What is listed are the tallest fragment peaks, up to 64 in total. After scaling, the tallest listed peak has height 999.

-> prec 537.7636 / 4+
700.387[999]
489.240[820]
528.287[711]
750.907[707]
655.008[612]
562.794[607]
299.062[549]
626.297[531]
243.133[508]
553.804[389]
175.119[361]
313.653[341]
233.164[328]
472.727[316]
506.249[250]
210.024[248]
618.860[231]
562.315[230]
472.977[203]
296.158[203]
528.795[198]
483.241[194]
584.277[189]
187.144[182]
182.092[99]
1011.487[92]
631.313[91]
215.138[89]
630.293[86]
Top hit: LFHTSDWHLGQSLHGQER
Assignment confidence: very likely, 90%
Elemental formula: C95H138N30O28 | Intensity explained: 42% | Cleavages seen: 9 of 17 | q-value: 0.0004 | Protein match: Nuclease SbcCD subunit D (sbcD, Q88LB0) | Measured neutral mass: 2147.025 Da | Order taken from the database: L1-F2, T4-D6, G10-L13, G15-E17
Interpreted peaks: 175.119 [y1], 233.164 [a2], 313.653 [y5²⁺], 472.727 [y16⁴⁺], 472.977 [y16⁴⁺ iso1], 483.241 [y12³⁺], 489.240 [y4], 506.249 [y9²⁺], 562.794 [y10²⁺], 584.277 [y15³⁺], 626.297 [y5], 631.313 [y11²⁺], 1011.487 [y9]

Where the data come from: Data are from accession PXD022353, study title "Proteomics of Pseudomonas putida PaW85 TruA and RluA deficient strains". The sample under study is from Pseudomonas putida KT2440. Protease used: trypsin. Tandem mass spectra were obtained on LTQ Orbitrap XL.